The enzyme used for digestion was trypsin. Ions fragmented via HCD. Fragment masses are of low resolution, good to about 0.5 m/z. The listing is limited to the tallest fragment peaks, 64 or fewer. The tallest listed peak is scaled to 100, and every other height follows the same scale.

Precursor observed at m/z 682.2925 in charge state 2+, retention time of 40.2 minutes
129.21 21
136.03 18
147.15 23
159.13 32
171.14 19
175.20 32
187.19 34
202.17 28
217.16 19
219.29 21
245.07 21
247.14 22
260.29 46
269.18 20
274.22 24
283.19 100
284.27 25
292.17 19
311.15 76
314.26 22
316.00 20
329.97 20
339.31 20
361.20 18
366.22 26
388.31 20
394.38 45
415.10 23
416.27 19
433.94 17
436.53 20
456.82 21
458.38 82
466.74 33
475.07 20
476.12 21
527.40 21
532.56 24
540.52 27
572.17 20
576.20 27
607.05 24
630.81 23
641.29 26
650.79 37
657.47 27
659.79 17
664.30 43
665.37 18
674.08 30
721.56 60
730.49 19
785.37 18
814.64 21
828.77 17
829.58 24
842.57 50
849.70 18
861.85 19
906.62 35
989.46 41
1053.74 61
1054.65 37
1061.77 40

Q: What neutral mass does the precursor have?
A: Using (m/z − 1.00728) × 2, the mass is 1362.570 Da.

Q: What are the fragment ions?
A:
* 175.20 = y1
* 274.22 = y2
* 664.30 = y6
* 721.56 = y7
* 849.70 = y8
* 906.62 = y9
* 1053.74 = y10
* 527.40 = y10 2+
* 311.15 = b2
* 458.38 = b3
* 814.64 = b8
* 283.19 = a2
* 136.03 = immonium Y
* 665.37 = y6 iso1
* 1054.65 = y10 iso1

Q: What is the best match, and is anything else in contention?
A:
#1 M[Oxidation]YFGQGGGM[Oxidation]EVR, probability 99%

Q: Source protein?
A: Oxidoreductase, putative (DR_1399, Q9RUI7), residues 230 to 241.